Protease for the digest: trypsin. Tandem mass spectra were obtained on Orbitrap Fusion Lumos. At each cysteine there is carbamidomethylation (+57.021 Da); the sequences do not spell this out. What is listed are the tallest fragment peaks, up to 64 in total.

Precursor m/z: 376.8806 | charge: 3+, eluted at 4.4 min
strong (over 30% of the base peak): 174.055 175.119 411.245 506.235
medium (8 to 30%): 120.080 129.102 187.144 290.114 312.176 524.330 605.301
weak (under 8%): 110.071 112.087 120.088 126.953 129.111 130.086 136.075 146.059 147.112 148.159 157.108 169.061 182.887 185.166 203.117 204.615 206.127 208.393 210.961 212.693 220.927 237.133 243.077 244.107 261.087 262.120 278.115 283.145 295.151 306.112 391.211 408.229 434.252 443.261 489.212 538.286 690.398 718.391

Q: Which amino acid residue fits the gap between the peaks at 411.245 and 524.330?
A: The match is leucine or isoleucine (L/I): gap 113.085, residue mass 113.084.

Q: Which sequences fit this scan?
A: RYADVIVHR - 0.99

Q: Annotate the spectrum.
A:
  110.07 H immonium
  112.09 R-NH3 immonium
  129.11 a1
  136.08 Y immonium
  157.11 y1-H2O
  175.12 y1
  206.13 y3^2
  237.13 internal VH
  295.15 y2-NH3
  312.18 y2
  391.21 b3
  411.25 y3
  489.21 b4-NH3
  506.24 b4
  524.33 y4
  605.30 b5
  718.39 b6